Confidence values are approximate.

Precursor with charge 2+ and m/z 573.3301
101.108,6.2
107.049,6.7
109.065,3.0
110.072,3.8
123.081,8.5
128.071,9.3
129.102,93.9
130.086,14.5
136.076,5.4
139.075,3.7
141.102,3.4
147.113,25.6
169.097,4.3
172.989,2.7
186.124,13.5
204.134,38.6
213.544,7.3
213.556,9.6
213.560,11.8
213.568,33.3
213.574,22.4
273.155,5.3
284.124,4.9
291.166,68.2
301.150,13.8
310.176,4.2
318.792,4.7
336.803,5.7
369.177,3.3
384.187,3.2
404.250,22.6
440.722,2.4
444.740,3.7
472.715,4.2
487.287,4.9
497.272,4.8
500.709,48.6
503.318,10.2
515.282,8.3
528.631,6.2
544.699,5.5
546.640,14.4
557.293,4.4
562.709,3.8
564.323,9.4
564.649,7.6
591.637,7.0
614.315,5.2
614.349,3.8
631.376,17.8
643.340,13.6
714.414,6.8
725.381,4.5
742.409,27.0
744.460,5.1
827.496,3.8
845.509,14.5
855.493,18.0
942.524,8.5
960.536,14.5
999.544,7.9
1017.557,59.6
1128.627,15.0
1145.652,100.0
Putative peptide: KGDTIQVISGK
Match confidence: firm
PTMs: none
Chemical formula: C49H88N14O17
Share of listed intensity explained: 70%
Backbone bonds with an ion: 10 of 10
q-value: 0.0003
Observed mass: 1144.646 Da
Peak identities:
mz,ion
101.108,a1
129.102,y1-H2O
130.086,y1-NH3
147.113,y1
169.097,b2-NH3
186.124,b2
204.134,y2
273.155,a3
284.124,b3-NH3
291.166,y3
301.150,b3
384.187,b4-H2O
404.250,y4
487.287,a5
497.272,b5-H2O
503.318,y5
515.282,b5
564.323,precursor-H2O²⁺
614.349,y6-NH3
631.376,y6
643.340,b6
714.414,a7
725.381,b7-NH3
742.409,b7
744.460,y7
827.496,y8-H2O
845.509,y8
855.493,b8
942.524,b9
960.536,y9
999.544,b10
1017.557,y10
1145.652,precursor

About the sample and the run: The sample was sourced from Synechocystis sp. PCC 6803. The sample: strain: PCC 6803 wild type; material: cells; genotype: wild type carrying rhamnose-inducible FLAG-tagged protein plasmid; medium: CD medium, high-density cultivation; time: 24 h after rhamnose induction; extract: anti-FLAG co-immunoprecipitation eluate. Peptides were generated by digestion with trypsin. Which instrument? Q Exactive HF. The software merged each recognised isotope cluster into one peak at charge 1.